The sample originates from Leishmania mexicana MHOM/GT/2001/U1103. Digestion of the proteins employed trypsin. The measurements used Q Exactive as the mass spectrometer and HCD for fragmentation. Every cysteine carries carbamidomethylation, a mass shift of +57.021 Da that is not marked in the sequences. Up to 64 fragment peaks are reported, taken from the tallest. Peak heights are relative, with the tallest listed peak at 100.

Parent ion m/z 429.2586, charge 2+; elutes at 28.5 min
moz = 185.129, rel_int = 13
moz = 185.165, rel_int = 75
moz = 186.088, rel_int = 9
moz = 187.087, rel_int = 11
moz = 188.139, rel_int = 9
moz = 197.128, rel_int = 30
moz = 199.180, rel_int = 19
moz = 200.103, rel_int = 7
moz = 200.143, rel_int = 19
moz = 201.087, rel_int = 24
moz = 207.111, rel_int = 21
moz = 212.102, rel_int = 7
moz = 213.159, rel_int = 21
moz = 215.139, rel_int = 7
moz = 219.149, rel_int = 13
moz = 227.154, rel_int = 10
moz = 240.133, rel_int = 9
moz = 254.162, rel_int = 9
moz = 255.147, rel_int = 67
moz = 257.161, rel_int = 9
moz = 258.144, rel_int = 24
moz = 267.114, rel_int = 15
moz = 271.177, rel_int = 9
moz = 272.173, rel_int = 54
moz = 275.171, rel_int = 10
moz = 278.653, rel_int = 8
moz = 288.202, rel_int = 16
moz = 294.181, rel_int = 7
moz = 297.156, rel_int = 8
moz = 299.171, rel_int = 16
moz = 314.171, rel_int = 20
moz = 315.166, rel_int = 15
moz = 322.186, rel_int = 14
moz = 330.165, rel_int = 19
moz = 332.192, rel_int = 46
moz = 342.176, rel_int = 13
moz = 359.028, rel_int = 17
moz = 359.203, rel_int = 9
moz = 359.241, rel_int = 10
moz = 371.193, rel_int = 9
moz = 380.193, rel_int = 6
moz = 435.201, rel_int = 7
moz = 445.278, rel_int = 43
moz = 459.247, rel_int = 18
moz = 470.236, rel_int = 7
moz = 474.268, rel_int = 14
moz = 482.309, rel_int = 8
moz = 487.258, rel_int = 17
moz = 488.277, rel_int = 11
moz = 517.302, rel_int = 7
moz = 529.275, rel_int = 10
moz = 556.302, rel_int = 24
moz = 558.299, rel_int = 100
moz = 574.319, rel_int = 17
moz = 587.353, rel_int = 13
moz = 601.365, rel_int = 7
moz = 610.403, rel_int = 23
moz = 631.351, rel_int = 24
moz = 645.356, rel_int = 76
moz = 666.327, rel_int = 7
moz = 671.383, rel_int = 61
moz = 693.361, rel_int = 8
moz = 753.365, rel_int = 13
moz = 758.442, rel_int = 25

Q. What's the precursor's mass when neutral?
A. The m/z less the proton mass (1.00728), all multiplied by 2, is 856.503 Da.

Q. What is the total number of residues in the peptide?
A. The peptide is 8 residues long.

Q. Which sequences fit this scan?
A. VLAELGQK
P(correct): 99%

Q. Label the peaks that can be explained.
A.
- y2, 275.17
- y3, 332.19
- y4, 445.28
- y5, 574.32
- y6, 645.36
- y7, 758.44
- b2, 213.16
- y2-18, 257.16
- y2-17, 258.14
- y3-17, 315.17
- y5-18, 556.30
- a2, 185.17
- internal LGQ, 299.17
- internal LAE, 314.17
- internal AELG, 371.19

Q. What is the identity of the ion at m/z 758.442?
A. That's y7 at m/z 758.442, in other words the last 7 residues (LAELGQK), charge 1+.